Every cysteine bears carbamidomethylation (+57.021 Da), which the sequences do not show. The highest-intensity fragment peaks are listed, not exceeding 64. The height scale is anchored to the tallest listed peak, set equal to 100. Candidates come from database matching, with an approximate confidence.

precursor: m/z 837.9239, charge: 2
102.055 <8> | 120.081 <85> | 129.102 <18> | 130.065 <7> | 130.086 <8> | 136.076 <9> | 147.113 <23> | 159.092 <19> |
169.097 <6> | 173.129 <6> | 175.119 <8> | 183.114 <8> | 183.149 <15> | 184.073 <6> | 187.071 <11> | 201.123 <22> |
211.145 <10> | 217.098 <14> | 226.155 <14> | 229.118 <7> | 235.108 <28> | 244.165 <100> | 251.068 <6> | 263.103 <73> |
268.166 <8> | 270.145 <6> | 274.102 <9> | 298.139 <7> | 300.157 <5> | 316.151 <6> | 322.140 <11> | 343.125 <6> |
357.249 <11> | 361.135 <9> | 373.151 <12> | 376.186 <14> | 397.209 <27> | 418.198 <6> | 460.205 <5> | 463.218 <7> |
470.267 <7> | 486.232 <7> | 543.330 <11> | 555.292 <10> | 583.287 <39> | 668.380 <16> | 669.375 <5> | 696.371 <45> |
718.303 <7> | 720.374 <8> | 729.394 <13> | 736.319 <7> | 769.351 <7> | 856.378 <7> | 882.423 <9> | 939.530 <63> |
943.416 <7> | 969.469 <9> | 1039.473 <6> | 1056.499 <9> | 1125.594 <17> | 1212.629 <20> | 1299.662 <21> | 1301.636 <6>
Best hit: FDLSTGEPVGEWIPK [confident]
Mods: none
Molecular formula: C78H115N17O24
Intensity explained: 57%
Protein match: Rieske domain-containing protein (D9Q98_004874, A0A9D4TN97)
Protein positions: 103-117
Protein's organism: Chlorella vulgaris
Precursor neutral mass: 1673.833 Da
Stretches of unproven order: F1-D2, T5-V9, G10-E11
Peak labels:
102.055 <8> [immonium E] | 120.081 <85> [immonium F] | 129.102 <18> [y1-H2O+] | 130.065 <7> [none] | 130.086 <8> [y1-NH3+] | 136.076 <9> [none] | 147.113 <23> [y1+] | 159.092 <19> [immonium W] |
169.097 <6> [none] | 173.129 <6> [internal-LS-CO] | 175.119 <8> [none] | 183.114 <8> [internal-LS-H2O] | 183.149 <15> [internal-IP-CO] | 184.073 <6> [none] | 187.071 <11> [internal-GE] | 201.123 <22> [internal-LS] |
211.145 <10> [internal-IP] | 217.098 <14> [none] | 226.155 <14> [y2-H2O+] | 229.118 <7> [internal-DL] | 235.108 <28> [a2+] | 244.165 <100> [y2+] | 251.068 <6> [none] | 263.103 <73> [b2+] |
268.166 <8> [none] | 270.145 <6> [none] | 274.102 <9> [none] | 298.139 <7> [internal-DLS-H2O] | 300.157 <5> [none] | 316.151 <6> [internal-DLS] | 322.140 <11> [none] | 343.125 <6> [none] |
357.249 <11> [y3+] | 361.135 <9> [none] | 373.151 <12> [internal-GEW] | 376.186 <14> [b3+] | 397.209 <27> [none] | 418.198 <6> [none] | 460.205 <5> [none] | 463.218 <7> [b4+] |
470.267 <7> [none] | 486.232 <7> [internal-GEWI] | 543.330 <11> [y4+] | 555.292 <10> [none] | 583.287 <39> [none] | 668.380 <16> [none] | 669.375 <5> [none] | 696.371 <45> [none] |
718.303 <7> [none] | 720.374 <8> [none] | 729.394 <13> [y6+] | 736.319 <7> [none] | 769.351 <7> [none] | 856.378 <7> [none] | 882.423 <9> [none] | 939.530 <63> [none] |
943.416 <7> [none] | 969.469 <9> [none] | 1039.473 <6> [none] | 1056.499 <9> [none] | 1125.594 <17> [none] | 1212.629 <20> [y11+] | 1299.662 <21> [y12+] | 1301.636 <6> [none]

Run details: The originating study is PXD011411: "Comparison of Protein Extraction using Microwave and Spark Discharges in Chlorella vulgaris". Taxon: Chlorella vulgaris. Sample details: material: whole cells; treatment: spark discharge; extract: pellet; time: directly processed. The digest was prepared with trypsin. Spectra were recorded on Q Exactive using HCD fragmentation.